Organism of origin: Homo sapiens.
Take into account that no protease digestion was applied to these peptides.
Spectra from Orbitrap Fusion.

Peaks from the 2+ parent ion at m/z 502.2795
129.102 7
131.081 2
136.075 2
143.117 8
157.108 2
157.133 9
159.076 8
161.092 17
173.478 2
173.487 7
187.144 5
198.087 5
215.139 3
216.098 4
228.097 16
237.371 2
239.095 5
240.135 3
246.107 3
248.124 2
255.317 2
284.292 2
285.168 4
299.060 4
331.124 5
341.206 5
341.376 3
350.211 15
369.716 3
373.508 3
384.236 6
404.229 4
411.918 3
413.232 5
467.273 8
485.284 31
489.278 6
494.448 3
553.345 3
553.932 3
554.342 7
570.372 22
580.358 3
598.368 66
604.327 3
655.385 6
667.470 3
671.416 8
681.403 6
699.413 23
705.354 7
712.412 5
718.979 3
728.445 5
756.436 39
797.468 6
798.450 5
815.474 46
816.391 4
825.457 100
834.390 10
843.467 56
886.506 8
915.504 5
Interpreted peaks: {"y2 +AA": 161.092, "y3 +S": 248.124, "b2 +RQ": 285.168, "b3 +V": 384.236, "b4 +T": 485.284, "b5 +I": 598.368, "b6 +T": 699.413, "b6++": 350.211, "b7 +G": 756.436, "b8 +S": 843.467, "b4-H2O": 467.273, "b5-H2O": 580.358, "b6-H2O": 681.403, "b6-H2O++": 341.206, "b7-H2O++": 369.716, "b8-H2O": 825.457, "b8-H2O++": 413.232, "a5": 570.372, "a6": 671.416, "a7": 728.445, "a8": 815.474, "internal TG-CO": 131.081, "internal TG": 159.076, "internal TI-CO": 187.144, "internal GSA-H2O": 198.087, "internal TI": 215.139, "internal GSA": 216.098, "internal TGS-H2O": 228.097, "internal TGS": 246.107}
Interpretation: RQVTITGSAA
Assignment confidence: 0.99
Modifications: none; Mass error: -1.4 ppm; Precursor neutral mass: 1002.544 Da; Stretches of unproven order: R1-Q2